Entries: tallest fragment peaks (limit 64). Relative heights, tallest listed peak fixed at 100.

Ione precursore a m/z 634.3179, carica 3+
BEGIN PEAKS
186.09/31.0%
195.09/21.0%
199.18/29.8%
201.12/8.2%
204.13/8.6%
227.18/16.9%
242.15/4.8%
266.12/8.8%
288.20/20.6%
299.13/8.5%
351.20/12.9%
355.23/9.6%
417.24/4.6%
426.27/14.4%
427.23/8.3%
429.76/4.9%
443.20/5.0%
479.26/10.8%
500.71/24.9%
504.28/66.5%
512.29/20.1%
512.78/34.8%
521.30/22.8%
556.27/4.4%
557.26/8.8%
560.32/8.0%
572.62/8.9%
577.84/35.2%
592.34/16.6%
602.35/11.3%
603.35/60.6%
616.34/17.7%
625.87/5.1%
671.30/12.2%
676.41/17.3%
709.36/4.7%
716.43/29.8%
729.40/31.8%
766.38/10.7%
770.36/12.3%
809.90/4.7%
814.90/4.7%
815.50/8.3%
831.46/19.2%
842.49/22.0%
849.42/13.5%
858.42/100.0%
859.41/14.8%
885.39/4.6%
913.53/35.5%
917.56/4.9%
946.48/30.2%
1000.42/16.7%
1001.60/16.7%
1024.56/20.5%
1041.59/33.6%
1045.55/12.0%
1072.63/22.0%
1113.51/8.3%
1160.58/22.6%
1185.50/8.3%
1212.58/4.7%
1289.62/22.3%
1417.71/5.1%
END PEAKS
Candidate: GQPSNKEDVDDLVSQ[Deamidated]LR, near certain, 99%
PTMs: deamidation on Q15 | Calculated monoisotopic mass: 1899.9174 Da | Share of listed intensity explained: 44% | Bond coverage: 14 of 16 | Taxon: Homo sapiens | Measured neutral mass: 1899.932 Da
Assigned peaks: 288.20 is y(2) +LR; 417.24 is y(3) +Q[Deamidated]; 504.28 is y(4) +S; 603.35 is y(5) +V; 716.43 is y(6) +L; 831.46 is y(7) +D; 946.48 is y(8) +D; 1045.55 is y(9) +V; 1160.58 is y(10) +D; 1289.62 is y(11) +E; 1417.71 is y(12) +K; 709.36 is y(12)++; 766.38 is y(13)++ +N; 809.90 is y(14)++ +S; 858.42 is y(15)++ +P; 572.62 is y(15)+++; 186.09 is b(2) +GQ; 1185.50 is b(11); 849.42 is y(15)-H2O++; 299.13 is int PSN; 427.23 is int PSNK; 556.27 is int PSNKE; 671.30 is int PSNKED

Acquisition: Biological source: Homo sapiens. The protein sample was treated with trypsin for digestion. Fragmentation used: HCD.